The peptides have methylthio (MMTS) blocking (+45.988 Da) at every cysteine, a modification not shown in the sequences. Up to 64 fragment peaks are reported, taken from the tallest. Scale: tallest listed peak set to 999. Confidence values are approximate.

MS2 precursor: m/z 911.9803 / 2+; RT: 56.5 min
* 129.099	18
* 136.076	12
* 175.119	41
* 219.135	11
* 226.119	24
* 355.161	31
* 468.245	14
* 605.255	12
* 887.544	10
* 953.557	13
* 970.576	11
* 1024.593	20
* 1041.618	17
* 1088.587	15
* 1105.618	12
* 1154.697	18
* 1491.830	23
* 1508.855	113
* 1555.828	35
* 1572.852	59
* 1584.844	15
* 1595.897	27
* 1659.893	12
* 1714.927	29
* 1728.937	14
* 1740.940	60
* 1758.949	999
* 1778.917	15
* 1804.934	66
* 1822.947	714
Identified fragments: 175.119 is y1, 887.544 is y8, 1105.618 is y10, 1572.852 is y14, 1659.893 is y15, 605.255 is b5, 970.576 is y9-CH4SO, 1041.618 is y10-CH4SO, 1088.587 is y10-NH3, 1154.697 is y11-CH4SO, 1508.855 is y14-CH4SO, 1555.828 is y14-NH3, 1595.897 is y15-CH4SO, 1584.844 is b15-CH4SO, 1822.947 is precursor, 136.076 is imm. Y
Potential peptides: {"YSPQEIAM(+15.99)ATVTALRR": "90%"}
Formula: C78H131N23O25S
Bonds covered: 6 of 15
Measured neutral mass: 1821.946 Da
Order taken from the database: P3-E5, A7-M8, A9-R15

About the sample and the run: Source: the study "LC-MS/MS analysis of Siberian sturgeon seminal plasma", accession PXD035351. The sample was prepared from Acipenser baerii. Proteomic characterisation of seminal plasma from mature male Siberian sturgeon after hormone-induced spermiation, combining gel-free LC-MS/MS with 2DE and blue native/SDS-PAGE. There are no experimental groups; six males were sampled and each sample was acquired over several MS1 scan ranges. Sample conditions: material: seminal plasma; treatment: LH-RH injection. The protease here was trypsin. Which instrument? Orbitrap Exploris 480.